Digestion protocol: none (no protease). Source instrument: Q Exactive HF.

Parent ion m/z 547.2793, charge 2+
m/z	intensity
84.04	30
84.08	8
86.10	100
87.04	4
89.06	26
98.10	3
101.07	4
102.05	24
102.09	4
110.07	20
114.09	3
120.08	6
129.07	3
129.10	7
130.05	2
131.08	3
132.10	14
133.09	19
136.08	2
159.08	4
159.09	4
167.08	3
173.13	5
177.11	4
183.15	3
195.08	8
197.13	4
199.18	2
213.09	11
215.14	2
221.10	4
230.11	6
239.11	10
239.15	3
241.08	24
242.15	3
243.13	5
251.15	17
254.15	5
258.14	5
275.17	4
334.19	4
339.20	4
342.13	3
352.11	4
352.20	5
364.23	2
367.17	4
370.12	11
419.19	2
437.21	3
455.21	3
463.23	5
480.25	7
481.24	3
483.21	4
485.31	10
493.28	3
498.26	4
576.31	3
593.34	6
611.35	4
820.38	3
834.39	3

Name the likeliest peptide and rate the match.
(-17.03)-QEELLHTQL
Match confidence: almost certain, 99%

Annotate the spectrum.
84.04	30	a1
84.08	8	none
86.10	100	immonium L/I
87.04	4	none
89.06	26	none
98.10	3	none
101.07	4	immonium Q
102.05	24	immonium E
102.09	4	none
110.07	20	immonium H
114.09	3	y1-H2O
120.08	6	none
129.07	3	none
129.10	7	none
130.05	2	none
131.08	3	none
132.10	14	y1
133.09	19	none
136.08	2	none
159.08	4	none
159.09	4	none
167.08	3	none
173.13	5	none
177.11	4	none
183.15	3	none
195.08	8	none
197.13	4	none
199.18	2	none
213.09	11	a2
215.14	2	none
221.10	4	int. HT-H2O
230.11	6	int. TQ
239.11	10	int. HT
239.15	3	none
241.08	24	b2
242.15	3	y2-H2O
243.13	5	y2-NH3
251.15	17	int. LH
254.15	5	none
258.14	5	none
275.17	4	none
334.19	4	int. LHT-H2O
339.20	4	none
342.13	3	a3
352.11	4	b3-H2O
352.20	5	int. LHT
364.23	2	int. LLH
367.17	4	int. HTQ
370.12	11	b3
419.19	2	none
437.21	3	none
455.21	3	a4
463.23	5	none
480.25	7	y4-H2O
481.24	3	y4-NH3
483.21	4	b4
485.31	10	none
493.28	3	int. ELLH
498.26	4	y4
576.31	3	none
593.34	6	y5-H2O
611.35	4	y5
820.38	3	none
834.39	3	b7